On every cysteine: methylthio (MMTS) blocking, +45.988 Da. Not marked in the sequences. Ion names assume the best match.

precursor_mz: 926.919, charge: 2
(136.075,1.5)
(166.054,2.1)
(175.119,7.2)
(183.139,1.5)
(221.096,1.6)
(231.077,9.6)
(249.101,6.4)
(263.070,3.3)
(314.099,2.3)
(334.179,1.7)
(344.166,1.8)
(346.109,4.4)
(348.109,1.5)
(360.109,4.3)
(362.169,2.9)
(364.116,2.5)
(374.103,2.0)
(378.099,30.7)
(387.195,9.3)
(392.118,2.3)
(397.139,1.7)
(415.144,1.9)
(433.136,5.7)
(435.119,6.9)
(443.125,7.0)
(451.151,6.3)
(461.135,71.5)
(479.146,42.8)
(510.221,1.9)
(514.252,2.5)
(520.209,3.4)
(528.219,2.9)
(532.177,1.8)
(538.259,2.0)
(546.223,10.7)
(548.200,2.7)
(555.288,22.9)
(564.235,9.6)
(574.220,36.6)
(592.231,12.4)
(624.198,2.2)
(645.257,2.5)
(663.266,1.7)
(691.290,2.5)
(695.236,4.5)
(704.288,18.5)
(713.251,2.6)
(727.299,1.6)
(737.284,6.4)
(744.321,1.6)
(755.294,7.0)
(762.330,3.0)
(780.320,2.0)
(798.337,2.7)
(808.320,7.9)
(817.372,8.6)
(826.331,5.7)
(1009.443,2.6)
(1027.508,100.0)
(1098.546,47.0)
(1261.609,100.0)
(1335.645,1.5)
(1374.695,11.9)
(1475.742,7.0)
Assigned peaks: y1 +R (175.119), y5 (555.288), y6 +C (704.288), y7 +L (817.372), y9 +PI (1027.508), y10 +A (1098.546), y11 +Y (1261.609), y12 +I (1374.695), y13 +T (1475.742), b3 +DDM(ox) (378.099), b4 +T (479.146), b5 +I (592.231), b6 +Y (755.294), b7 +A (826.331), y5-17 (538.259), b3-64 (314.099), b4-64 (415.144), b4-18 (461.135), b5-18 (574.220), b6-64 (691.290), b6-18 (737.284), b7-64 (762.330), b7-18 (808.320), a4 (451.151), a5 (564.235), a6 (727.299), a7 (798.337), int(DM(ox)) (263.070), int(DM(ox)T-18) (346.109), int(DM(ox)T) (364.116), imm. Y (136.075)
Call: DDM(ox)TIYAPILCPAPDR
Estimated confidence: 99%
Elemental formula: C79H125N19O26S3 | Theoretical neutral mass: 1851.8205 Da | Matched intensity: 84% | Cleavages seen: 9 of 15 | Measured neutral mass: 1851.823 Da

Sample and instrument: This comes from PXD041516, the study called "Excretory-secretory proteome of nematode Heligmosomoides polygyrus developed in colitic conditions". This sample is of Heligmosomoides polygyrus bakeri origin. For digestion, trypsin was used. Run on LTQ Orbitrap Elite.